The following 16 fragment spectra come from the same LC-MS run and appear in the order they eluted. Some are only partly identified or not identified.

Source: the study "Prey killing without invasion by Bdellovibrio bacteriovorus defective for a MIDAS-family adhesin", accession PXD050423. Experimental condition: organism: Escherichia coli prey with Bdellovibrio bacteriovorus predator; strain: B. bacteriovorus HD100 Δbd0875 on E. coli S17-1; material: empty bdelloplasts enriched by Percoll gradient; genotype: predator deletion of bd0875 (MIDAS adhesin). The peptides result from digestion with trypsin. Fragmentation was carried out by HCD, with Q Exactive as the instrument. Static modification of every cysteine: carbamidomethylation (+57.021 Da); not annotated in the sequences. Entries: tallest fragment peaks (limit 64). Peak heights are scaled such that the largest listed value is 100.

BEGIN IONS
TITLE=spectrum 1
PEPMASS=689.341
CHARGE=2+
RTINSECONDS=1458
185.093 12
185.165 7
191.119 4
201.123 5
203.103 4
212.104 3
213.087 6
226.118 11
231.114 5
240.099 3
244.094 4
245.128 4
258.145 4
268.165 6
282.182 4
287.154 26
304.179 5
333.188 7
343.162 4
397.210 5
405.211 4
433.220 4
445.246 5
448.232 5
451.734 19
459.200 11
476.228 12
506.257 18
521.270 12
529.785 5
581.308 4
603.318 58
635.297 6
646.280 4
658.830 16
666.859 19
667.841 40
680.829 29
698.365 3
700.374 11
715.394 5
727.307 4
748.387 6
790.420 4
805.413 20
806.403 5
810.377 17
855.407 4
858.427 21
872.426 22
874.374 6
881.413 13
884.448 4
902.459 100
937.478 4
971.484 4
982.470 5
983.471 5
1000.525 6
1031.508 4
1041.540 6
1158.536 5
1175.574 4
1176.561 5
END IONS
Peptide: [Carbamyl]-EFRPGIETTER (probable)
Bonds covered: 8 of 10
Residues whose order the peaks leave open: T9-R11
Identified fragments:
  405.21 y3+
  506.26 y4+
  635.30 y5+
  748.39 y6+
  805.41 y7+
  902.46 y8+
  451.73 y8++
  529.79 y9++
  603.32 y10++
  476.23 b3+
  872.43 b7+
  884.45 y8-H2O+
  1041.54 y9-NH3+
  521.27 y9-NH3++
  459.20 b3-NH3+
  855.41 b7-NH3+
  448.23 a3+
  680.83 parent-NH3++
  185.09 int TT-H2O
  203.10 int TT
  268.17 int PGI
  304.18 int FR
  397.21 int PGIE

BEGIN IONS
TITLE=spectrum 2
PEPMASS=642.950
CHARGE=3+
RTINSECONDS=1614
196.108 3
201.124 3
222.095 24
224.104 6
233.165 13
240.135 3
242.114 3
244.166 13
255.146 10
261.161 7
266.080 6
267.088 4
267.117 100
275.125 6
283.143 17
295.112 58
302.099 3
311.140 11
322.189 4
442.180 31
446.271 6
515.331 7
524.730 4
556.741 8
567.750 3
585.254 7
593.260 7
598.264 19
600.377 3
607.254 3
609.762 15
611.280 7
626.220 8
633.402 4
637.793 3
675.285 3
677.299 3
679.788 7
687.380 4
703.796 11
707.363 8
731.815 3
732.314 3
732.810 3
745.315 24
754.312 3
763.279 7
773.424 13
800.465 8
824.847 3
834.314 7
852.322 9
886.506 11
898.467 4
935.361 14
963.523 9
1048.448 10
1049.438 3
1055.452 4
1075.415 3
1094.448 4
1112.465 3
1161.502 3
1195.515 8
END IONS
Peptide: MYFLTAHHCGMGTASTAA (likely)
Identified fragments:
  295.11 b2+
  442.18 b3+
  1161.50 b9+
  609.76 b10++
  675.29 b11++
  703.80 b12++
  745.32 b13-H2O++
  267.12 a2+

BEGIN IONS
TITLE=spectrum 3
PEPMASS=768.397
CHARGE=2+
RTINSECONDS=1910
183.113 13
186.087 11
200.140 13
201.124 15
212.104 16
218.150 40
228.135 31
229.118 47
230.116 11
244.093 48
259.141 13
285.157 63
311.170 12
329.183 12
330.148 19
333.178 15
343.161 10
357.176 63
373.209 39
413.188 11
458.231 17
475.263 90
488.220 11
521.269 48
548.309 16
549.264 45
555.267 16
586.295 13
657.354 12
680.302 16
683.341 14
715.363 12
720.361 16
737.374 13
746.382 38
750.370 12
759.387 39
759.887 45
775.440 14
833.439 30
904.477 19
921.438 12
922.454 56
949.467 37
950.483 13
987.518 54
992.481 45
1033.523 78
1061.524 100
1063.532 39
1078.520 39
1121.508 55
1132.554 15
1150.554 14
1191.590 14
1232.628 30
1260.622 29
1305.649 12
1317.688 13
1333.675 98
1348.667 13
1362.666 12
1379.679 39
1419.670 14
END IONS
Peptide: none found

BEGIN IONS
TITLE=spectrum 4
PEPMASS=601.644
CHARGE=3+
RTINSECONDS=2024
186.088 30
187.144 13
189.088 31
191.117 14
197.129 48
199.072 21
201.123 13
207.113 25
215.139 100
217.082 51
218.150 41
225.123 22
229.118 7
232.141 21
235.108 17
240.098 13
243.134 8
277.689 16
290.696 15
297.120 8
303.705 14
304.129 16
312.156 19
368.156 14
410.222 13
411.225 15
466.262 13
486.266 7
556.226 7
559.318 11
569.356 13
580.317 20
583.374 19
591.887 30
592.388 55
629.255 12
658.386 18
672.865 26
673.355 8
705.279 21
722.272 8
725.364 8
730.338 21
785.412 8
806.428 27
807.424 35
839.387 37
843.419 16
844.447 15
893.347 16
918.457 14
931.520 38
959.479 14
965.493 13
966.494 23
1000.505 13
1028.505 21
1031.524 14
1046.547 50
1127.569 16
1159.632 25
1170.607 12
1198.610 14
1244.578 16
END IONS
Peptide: ELSEGQIDTLRDEVAK (probable)
Bonds covered: 6 of 15
Residues whose order the peaks leave open: E1-L2, S3-E4, G5-Q6, T9-V14, A15-K16
Identified fragments:
  218.15 y2+
  931.52 y8+
  466.26 y8++
  1046.55 y9+
  1159.63 y10+
  580.32 y10++
  672.87 y12++
  243.13 b2+
  201.12 y2-NH3+
  225.12 b2-H2O+
  312.16 b3-H2O+
  215.14 a2+
  486.27 int DTLR

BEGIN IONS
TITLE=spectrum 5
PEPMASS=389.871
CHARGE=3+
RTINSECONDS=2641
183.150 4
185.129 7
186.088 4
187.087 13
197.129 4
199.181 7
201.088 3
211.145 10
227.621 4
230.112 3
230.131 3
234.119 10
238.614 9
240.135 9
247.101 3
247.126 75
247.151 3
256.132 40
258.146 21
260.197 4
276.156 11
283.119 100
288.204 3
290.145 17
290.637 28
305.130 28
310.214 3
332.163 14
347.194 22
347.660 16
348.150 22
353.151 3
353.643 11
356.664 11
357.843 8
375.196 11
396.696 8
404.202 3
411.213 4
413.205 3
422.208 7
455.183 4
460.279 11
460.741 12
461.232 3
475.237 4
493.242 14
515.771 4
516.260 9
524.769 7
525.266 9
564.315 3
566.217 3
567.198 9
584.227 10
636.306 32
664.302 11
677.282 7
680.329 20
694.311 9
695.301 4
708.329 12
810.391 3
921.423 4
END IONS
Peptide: TQLIDVIAEK with a calcium ion in place of two protons (+37.947 Da) (unlocalised) (probable)
Identified fragments:
  276.16 y2+
  347.19 y3+
  460.28 y4+
  356.66 y6++
  413.21 y7++
  230.11 b2+
  708.33 b6+
  258.15 y2-H2O+
  694.31 y6-H2O+
  695.30 y6-NH3+
  347.66 y6-H2O++
  348.15 y6-NH3++
  404.20 y7-H2O++
  460.74 y8-H2O++
  461.23 y8-NH3++
  524.77 y9-H2O++
  525.27 y9-NH3++
  680.33 a6+

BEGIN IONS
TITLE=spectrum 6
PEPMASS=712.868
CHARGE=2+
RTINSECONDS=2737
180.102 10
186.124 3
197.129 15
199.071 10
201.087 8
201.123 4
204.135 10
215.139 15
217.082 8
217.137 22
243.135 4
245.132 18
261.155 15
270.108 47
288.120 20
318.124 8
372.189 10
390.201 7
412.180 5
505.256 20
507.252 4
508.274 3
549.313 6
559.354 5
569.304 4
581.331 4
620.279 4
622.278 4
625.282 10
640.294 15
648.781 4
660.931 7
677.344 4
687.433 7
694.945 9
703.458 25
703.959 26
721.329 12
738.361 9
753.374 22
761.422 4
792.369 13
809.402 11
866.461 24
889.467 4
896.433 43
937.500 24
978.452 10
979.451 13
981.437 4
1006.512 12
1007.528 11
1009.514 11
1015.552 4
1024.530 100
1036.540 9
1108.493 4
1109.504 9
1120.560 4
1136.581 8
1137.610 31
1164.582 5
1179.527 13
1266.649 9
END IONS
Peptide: ASEISALIVEEGGK and a sodium ion in place of a proton (+21.982 Da), position not fixed by the fragments (probable)
Identified fragments:
  204.14 y2+
  261.16 y3+
  390.20 y4+
  640.29 y6+
  753.37 y7+
  866.46 y8+
  937.50 y9+
  1024.53 y10+
  1137.61 y11+
  569.30 y11++
  1266.65 y12+
  677.34 y13++
  288.12 b3+
  1164.58 b11+
  186.12 y2-H2O+
  372.19 y4-H2O+
  622.28 y6-H2O+
  1006.51 y10-H2O+
  270.11 b3-H2O+
  1136.58 a11+
  199.07 int SE-H2O
  201.12 int IS
  215.14 int EI-CO
  217.08 int SE
  243.14 int EI

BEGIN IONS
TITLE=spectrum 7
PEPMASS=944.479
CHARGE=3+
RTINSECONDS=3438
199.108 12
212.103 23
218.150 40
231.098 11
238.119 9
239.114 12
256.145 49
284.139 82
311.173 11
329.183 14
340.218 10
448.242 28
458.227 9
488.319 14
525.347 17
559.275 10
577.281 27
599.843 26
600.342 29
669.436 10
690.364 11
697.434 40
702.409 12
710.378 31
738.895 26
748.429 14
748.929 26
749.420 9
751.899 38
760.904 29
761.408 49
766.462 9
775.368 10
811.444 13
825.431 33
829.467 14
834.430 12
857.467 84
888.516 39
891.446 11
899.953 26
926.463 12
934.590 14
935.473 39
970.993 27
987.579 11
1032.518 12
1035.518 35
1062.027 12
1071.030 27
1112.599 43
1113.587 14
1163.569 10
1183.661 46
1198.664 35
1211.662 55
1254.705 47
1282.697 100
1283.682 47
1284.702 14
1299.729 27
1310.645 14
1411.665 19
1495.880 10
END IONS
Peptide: RVVAVTACPTGVAHTFMAAEAIETEAK via the M+1 peak (confident)
Bonds covered: 17 of 26
Residues whose order the peaks leave open: R1-V5, T6-A7, P9-G11, T24-E25, A26-K27
Identified fragments:
  218.15 y2+
  448.24 y4+
  577.28 y5+
  690.36 y6+
  761.41 y7+
  1032.52 y10+
  1163.57 y11+
  1310.65 y12+
  1411.67 y13+
  525.35 b5+
  697.43 b7+
  857.47 b8+
  1112.60 b11+
  1211.66 b12+
  1282.70 b13+
  710.38 b14++
  760.90 b15++
  834.43 b16++
  899.95 b17++
  935.47 b18++
  970.99 b19++
  1035.52 b20++
  1071.03 b21++
  329.18 y3-H2O+
  559.28 y5-H2O+
  340.22 b7-H2O++
  751.90 b15-H2O++
  825.43 b16-H2O++
  891.45 b17-NH3++
  926.46 b18-H2O++
  1062.03 b21-H2O++
  669.44 a7+
  829.47 a8+
  1183.66 a12+
  199.11 int PT
  231.10 int ET
  239.11 int HT

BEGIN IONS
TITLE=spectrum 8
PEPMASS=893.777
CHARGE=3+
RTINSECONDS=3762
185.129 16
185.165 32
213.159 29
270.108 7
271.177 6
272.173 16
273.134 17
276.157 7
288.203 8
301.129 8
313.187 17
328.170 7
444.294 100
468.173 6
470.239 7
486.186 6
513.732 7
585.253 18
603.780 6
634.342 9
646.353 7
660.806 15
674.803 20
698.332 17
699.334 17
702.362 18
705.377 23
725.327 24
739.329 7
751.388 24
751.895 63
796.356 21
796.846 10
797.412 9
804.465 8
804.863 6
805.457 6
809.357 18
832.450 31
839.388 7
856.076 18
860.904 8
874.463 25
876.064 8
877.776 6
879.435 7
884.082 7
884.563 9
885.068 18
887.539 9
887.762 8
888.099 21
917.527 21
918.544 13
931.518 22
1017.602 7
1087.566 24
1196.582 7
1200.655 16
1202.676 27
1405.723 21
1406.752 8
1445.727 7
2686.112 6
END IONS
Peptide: IAQFNVVSEAHNEGTIVSVSDGVIR plus a potassium ion in place of a proton (+37.956 Da), site not determined (possible)
Identified fragments:
  288.20 y2+
  444.29 y4+
  646.35 y6+
  832.45 y8+
  931.52 y9+
  1202.68 y12+
  185.13 b2+
  313.19 b3+
  674.80 b12++
  739.33 b13++
  271.18 y2-NH3+
  809.36 b15-H2O++
  888.10 parent-NH3+++

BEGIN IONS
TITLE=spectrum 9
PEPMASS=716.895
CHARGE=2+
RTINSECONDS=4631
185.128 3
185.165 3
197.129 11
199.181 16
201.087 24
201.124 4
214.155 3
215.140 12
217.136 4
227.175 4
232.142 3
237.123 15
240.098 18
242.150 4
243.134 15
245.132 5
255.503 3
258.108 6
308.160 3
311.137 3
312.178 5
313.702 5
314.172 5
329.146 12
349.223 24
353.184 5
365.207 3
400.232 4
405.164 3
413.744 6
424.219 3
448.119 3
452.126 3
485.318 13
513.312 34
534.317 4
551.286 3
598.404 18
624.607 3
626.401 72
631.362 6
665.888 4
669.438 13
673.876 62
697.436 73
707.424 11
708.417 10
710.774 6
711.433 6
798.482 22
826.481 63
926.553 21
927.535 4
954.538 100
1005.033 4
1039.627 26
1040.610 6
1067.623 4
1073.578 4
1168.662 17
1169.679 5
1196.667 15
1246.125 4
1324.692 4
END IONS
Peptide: RAATILAEQLEAF (confident)
Bonds covered: 8 of 12
Residues whose order the peaks leave open: R1-T4, A12-F13
Identified fragments:
  237.12 y2+
  400.23 b4+
  513.31 b5+
  626.40 b6+
  313.70 b6++
  697.44 b7+
  349.22 b7++
  826.48 b8+
  413.74 b8++
  954.54 b9+
  1067.62 b10+
  534.32 b10++
  1196.67 b11+
  485.32 a5+
  598.40 a6+
  669.44 a7+
  798.48 a8+
  1039.63 a10+
  185.13 int LA
  197.13 int TI-H2O
  199.18 int IL-CO
  201.09 int AE
  214.16 int QL-CO
  215.14 int TI
  227.18 int IL
  240.10 int EQ-H2O
  242.15 int QL
  243.13 int LE
  258.11 int EQ
  311.14 int AEQ-H2O
  314.17 int LAE
  329.15 int AEQ

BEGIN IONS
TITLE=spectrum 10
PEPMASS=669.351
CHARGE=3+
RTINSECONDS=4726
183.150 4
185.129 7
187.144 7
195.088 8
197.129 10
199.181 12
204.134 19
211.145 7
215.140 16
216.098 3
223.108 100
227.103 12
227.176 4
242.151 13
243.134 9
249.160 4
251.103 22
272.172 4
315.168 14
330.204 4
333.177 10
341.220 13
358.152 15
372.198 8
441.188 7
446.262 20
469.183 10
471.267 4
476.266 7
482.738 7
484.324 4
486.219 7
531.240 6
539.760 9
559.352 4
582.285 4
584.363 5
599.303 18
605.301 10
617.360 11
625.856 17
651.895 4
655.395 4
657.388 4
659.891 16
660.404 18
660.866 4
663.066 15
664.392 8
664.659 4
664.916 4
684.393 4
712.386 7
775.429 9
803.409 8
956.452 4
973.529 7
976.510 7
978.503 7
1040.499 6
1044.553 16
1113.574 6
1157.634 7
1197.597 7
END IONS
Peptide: SYLQYGHIAGIDEILEGK (probable)
Bonds covered: 9 of 17
Residues whose order the peaks leave open: S1-Y2, L3-H7, G10-I11, D12-E13, G17-K18
Identified fragments:
  204.13 y2+
  333.18 y3+
  446.26 y4+
  559.35 y5+
  803.41 y7+
  973.53 y9+
  1044.55 y10+
  1157.63 y11+
  251.10 b2+
  315.17 y3-H2O+
  223.11 a2+
  242.15 int IAG
  358.15 int YGH

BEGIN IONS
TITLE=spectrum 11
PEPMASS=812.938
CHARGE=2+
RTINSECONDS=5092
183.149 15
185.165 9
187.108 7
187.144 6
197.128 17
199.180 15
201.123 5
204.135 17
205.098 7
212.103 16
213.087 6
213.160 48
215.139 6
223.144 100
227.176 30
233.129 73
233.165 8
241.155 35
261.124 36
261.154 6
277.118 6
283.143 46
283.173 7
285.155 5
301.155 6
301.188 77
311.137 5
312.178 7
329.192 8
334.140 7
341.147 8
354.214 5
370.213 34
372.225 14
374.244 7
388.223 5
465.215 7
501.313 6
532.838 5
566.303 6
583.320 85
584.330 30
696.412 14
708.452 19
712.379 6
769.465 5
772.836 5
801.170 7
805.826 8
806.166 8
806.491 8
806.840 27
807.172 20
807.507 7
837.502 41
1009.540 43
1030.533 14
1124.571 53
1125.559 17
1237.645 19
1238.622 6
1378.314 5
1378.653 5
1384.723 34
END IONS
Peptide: [Delta:H(2)C(2)]-ITFIDGDEGILLHR (likely)
Identified fragments:
  312.18 y2+
  708.45 y6+
  837.50 y7+
  1009.54 y9+
  1124.57 y10+
  1237.65 y11+
  1384.72 y12+
  241.16 b2+
  388.22 b3+
  223.14 b2-H2O+
  370.21 b3-H2O+
  213.16 a2+

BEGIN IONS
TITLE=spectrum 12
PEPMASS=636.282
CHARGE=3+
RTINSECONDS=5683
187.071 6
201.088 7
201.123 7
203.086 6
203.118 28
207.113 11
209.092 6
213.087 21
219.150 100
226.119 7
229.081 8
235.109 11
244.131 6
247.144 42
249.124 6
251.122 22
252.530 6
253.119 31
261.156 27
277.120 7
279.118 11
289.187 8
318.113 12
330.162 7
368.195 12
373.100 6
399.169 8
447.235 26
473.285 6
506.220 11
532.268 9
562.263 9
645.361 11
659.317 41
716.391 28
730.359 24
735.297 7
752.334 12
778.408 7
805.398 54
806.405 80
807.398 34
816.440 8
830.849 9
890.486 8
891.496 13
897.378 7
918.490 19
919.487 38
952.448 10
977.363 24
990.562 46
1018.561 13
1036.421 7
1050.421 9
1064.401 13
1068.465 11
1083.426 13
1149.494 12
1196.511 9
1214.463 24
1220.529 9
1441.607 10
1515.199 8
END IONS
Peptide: VFMADFEDSLAPDWNK plus a sodium ion in place of a proton (+21.982 Da), site not determined (probable)
Identified fragments:
  261.16 y2+
  447.24 y3+
  562.26 y4+
  659.32 y5+
  330.16 y5++
  730.36 y6+
  1196.51 y10+
  830.85 y14++
  247.14 b2+
  977.36 b8+
  1064.40 b9+
  244.13 y2-NH3+
  219.15 a2+
  318.11 int MAD
  399.17 int PDW

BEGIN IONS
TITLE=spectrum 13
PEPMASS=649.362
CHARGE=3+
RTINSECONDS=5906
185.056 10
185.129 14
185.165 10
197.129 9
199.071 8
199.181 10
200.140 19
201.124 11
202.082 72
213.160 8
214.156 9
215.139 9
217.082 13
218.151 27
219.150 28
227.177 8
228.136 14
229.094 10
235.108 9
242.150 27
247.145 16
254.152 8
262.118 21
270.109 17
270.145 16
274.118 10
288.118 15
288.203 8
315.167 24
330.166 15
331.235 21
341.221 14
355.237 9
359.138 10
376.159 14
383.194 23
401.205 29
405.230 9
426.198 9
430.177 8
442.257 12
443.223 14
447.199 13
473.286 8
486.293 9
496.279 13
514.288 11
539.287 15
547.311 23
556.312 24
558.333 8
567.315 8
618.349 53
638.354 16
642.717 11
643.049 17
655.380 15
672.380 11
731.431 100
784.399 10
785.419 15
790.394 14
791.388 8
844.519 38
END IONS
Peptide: SNIQLVFNNAILASEIAK via the M+1 peak (possible) or SNIQLVFN[Deamidated]NAILASEIAK (unlikely) or SNIQLVFNN[Deamidated]AILASEIAK (unlikely)
Identified fragments (top candidate):
  218.15 y2+
  331.24 y3+
  547.31 y5+
  618.35 y6+
  731.43 y7+
  844.52 y8+
  202.08 b2+
  315.17 b3+
  443.22 b4+
  556.31 b5+
  655.38 b6+
  200.14 y2-H2O+
  201.12 y2-NH3+
  185.06 b2-NH3+
  426.20 b4-NH3+
  539.29 b5-NH3+
  638.35 b6-NH3+
  785.42 b7-NH3+
  185.13 int AI
  185.17 int LV-CO
  199.07 int SE-H2O
  199.18 int IL-CO
  213.16 int LV
  214.16 int IQ-CO
  217.08 int SE
  219.15 int VF-CO
  227.18 int IL
  228.14 int NI
  229.09 int NN
  242.15 int IQ
  247.15 int VF
  262.12 int FN
  270.11 int ASE-H2O
  288.12 int ASE
  330.17 int SEI
  341.22 int QLV
  355.24 int IQL
  401.21 int LASE
  447.20 int FNNA

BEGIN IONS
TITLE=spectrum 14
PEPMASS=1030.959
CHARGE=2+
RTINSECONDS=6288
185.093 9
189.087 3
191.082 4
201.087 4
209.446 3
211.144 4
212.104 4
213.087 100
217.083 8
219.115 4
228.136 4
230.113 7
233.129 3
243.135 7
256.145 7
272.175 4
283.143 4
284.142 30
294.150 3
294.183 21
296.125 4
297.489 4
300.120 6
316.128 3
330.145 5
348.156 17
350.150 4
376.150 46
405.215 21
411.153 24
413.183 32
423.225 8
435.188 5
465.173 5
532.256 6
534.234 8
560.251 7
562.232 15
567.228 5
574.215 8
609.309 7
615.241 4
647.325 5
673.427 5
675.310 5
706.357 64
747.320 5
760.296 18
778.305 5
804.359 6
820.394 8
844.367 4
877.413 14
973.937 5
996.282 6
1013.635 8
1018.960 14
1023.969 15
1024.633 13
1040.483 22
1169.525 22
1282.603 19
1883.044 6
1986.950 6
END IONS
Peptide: ESPDYWLEYGNPWEFK via the M+1 peak (confident)
Bonds covered: 10 of 15
Residues whose order the peaks leave open: E1-S2, P3-W6, F15-K16
Identified fragments:
  294.18 y2+
  423.23 y3+
  609.31 y4+
  706.36 y5+
  820.39 y6+
  877.41 y7+
  1040.48 y8+
  1169.53 y9+
  1282.60 y10+
  217.08 b2+
  778.31 b6+
  405.22 y3-H2O+
  296.13 b3-H2O+
  411.15 b4-H2O+
  574.22 b5-H2O+
  760.30 b6-H2O+
  189.09 a2+
  300.12 int SPD
  376.15 int PDY
  413.18 int PWE
  560.25 int PWEF
  562.23 int PDYW
  675.31 int PDYWL
  804.36 int PDYWLE

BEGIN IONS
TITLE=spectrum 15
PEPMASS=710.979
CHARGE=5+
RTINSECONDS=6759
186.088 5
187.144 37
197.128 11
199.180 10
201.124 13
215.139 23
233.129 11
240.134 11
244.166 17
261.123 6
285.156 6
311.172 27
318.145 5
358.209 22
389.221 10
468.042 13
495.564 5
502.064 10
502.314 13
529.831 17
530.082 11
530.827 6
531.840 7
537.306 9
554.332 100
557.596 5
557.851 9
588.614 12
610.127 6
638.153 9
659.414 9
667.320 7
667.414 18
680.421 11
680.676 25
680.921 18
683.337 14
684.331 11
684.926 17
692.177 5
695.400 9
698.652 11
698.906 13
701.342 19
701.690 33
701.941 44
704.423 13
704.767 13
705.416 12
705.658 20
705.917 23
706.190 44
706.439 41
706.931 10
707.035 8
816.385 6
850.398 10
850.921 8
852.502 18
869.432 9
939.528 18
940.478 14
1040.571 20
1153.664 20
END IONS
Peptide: TIATENAPAAIGPYVQGVDLGNMIITSGQIPVNPK via the M+1 peak (likely) or TIATENAPAAIGPYVQGVDLGN[Deamidated]MIITSGQIPVNPK (unlikely)
Identified fragments (top candidate):
  244.17 y2+
  358.21 y3+
  554.33 y5+
  667.41 y6+
  852.50 y8+
  939.53 y9+
  1040.57 y10+
  1153.66 y11+
  215.14 b2+
  701.34 b7+
  869.43 b9+
  940.48 b10+
  537.31 y5-NH3+
  197.13 b2-H2O+
  683.34 b7-H2O+
  684.33 b7-NH3+
  187.14 a2+
  240.13 int APA
  285.16 int VQG
  311.17 int PVN
  318.15 int GPY

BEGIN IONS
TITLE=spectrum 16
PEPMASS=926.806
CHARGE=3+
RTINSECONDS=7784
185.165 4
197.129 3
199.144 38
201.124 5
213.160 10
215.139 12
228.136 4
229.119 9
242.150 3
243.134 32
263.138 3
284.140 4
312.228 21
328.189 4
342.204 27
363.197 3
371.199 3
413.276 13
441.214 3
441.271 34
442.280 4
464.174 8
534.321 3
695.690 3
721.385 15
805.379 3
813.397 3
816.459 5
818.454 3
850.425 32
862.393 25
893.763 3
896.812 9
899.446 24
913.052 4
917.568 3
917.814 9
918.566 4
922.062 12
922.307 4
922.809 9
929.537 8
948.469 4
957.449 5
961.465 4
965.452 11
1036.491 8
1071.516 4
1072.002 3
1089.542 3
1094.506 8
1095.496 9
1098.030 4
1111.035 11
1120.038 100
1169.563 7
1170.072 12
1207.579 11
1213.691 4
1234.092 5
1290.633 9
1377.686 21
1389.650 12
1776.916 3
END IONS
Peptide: VVLEVPASADGILDAVLEDEGTTVTSR, carrying a sodium ion in place of a proton (+21.982 Da) at an undetermined site (probable)
Identified fragments:
  363.20 y3+
  721.39 y7+
  850.43 y8+
  965.45 y9+
  1207.58 y11+
  1377.69 y13+
  899.45 y17++
  1071.52 y21++
  1120.04 y22++
  1169.56 y23++
  1234.09 y24++
  1290.63 y25++
  199.14 b2+
  312.23 b3+
  441.27 b4+
  1111.04 y22-H2O++
  413.28 a4+
  185.17 int VL-CO
  197.13 int VP
  201.12 int TV
  213.16 int VL
  215.14 int LE-CO
  229.12 int EV
  243.13 int LE
  342.20 int VLE
  1170.07 y23++ 13C